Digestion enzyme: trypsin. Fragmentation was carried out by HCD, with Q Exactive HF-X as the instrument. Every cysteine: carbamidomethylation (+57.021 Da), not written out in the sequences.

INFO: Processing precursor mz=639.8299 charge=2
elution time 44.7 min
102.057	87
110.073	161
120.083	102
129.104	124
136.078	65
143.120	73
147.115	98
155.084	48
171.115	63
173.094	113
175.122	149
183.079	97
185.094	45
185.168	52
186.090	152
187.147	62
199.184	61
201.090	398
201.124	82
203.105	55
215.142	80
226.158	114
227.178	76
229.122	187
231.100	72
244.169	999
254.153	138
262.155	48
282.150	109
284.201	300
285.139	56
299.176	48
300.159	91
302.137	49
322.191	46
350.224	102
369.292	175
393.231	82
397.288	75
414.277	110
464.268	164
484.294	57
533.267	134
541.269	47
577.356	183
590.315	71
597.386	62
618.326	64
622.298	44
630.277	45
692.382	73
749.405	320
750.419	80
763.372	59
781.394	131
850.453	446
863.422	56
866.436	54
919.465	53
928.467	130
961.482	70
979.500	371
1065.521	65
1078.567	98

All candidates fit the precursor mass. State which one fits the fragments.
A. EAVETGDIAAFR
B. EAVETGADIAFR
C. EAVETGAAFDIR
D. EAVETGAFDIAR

Option A.

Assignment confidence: 99%
Annotated peaks: a1 = 102.057 | Imm-F = 120.083 | a2 = 173.094 | y1 = 175.122 | b2-H2O = 183.079 | b2 = 201.090 | b3-H2O = 282.150 | b3 = 300.159 | y2 = 322.191 | y3 = 393.231 | y4 = 464.268 | y5 = 577.356 | y6 = 692.382 | y7 = 749.405 | y8 = 850.453 | y9-H2O = 961.482 | y9 = 979.500 | y10 = 1078.567